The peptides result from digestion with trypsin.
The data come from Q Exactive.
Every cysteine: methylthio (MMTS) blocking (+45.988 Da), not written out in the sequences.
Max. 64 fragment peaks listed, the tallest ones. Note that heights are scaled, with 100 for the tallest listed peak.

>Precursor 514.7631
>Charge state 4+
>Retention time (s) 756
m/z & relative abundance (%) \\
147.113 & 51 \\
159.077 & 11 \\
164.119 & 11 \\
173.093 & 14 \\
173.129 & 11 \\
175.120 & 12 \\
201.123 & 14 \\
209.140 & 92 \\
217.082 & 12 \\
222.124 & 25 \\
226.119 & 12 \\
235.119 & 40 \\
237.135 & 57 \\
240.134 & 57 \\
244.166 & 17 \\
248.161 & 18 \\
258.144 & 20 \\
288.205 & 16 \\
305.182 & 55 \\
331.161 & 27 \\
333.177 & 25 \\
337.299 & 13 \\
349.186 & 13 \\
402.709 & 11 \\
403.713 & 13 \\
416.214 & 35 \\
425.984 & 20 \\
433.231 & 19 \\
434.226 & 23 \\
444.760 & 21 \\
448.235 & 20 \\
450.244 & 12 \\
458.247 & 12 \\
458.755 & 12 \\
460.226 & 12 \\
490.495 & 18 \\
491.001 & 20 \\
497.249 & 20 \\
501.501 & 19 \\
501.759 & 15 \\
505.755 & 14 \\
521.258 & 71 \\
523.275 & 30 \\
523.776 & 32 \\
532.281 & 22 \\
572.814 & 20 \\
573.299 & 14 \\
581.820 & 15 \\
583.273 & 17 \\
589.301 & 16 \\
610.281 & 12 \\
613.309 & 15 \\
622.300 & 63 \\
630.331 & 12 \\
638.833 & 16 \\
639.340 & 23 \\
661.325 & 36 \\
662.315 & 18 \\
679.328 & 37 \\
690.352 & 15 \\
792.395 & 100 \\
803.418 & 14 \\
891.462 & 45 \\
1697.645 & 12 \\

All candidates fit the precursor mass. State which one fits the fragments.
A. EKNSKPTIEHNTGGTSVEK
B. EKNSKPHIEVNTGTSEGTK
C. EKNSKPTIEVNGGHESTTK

Option: B; peptide: EKNSKPHIEVNTGTSEGTK.

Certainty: near certain, 99%
Matched peaks:
y1	147.113
y2	248.161
y3	305.182
y4	434.226
y5	521.258
y6	622.300
y7	679.328
y10++	497.249
b2	258.144
b9++	532.281
b10++	581.820
b11++	638.833
y4-H2O	416.214
y7-H2O	661.325
y7-H2O++	331.161
b2-H2O	240.134
b7-H2O	803.418
b7-NH3++	402.709
b8-H2O++	458.755
b9-H2O++	523.275
b9-NH3++	523.776
b10-H2O++	572.814
b10-NH3++	573.299
b11-NH3++	630.331
int(TG)	159.077
int(SE)	217.082
int(PH)	235.119
int(SKPH)	450.244
b11++ iso1	639.340